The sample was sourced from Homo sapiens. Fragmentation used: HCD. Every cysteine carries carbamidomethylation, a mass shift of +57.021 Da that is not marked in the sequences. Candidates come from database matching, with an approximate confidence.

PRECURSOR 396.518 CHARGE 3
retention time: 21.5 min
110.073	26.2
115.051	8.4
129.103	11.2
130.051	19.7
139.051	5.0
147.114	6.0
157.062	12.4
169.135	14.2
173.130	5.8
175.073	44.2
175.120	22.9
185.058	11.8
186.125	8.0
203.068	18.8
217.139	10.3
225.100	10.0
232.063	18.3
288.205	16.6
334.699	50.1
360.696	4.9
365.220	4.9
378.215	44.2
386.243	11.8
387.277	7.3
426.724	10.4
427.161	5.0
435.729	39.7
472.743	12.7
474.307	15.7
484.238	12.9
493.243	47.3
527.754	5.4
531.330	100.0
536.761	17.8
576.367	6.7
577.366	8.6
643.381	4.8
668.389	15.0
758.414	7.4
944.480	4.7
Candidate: DSDDSHGSVLR 0.99
Modified residues: none | Intensity explained: 73% | From protein: ATP-dependent (S)-NAD(P)H-hydrate dehydratase (NAXD, Q8IW45) | Observed mass: 1186.532 Da | Order not fixed by the main ion series: none
Explained peaks: 110.073 = immonium H, 175.073 = a2, 175.120 = y1, 185.058 = b2-H2O, 203.068 = b2, 225.100 = internal-SH, 288.205 = y2, 334.699 = y6²⁺, 378.215 = y7²⁺, 387.277 = y3, 426.724 = y8-H2O²⁺, 435.729 = y8²⁺, 474.307 = y4, 484.238 = y9-H2O²⁺, 493.243 = y9²⁺, 527.754 = y10-H2O²⁺, 531.330 = y5, 536.761 = y10²⁺, 668.389 = y6